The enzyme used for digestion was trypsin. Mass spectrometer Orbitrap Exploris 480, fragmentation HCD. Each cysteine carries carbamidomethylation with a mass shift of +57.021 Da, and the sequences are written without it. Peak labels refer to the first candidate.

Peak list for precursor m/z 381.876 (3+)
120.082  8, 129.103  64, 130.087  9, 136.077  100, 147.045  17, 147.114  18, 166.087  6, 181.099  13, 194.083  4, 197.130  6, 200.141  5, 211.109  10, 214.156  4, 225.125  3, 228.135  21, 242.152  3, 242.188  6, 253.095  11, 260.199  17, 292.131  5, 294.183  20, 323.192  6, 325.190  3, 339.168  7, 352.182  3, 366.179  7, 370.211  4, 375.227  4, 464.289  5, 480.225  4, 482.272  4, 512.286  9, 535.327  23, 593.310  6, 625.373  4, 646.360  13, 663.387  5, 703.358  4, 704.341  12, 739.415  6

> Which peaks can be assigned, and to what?
y1-18 = 129.103, y1-17 = 130.087, imm Y = 136.077, y1 = 147.114, y2-18 = 242.188, y2 = 260.199, b2 = 292.131, int. IHD = 366.179, y6^2+ = 370.211, y3 = 375.227, int. NIHD = 480.225, y8-17^2+ = 482.272, y4 = 512.286, y5 = 625.373, y6 = 739.415

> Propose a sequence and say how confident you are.
YQLNIHDIK, 99%

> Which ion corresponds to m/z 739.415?
Ion: y6. m/z: 739.415. Corresponds to the last 6 residues (NIHDIK), charge 1+.

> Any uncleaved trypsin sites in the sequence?
No.

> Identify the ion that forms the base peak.
m/z 136.077 is due to imm Y, that is, the immonium ion of tyrosine.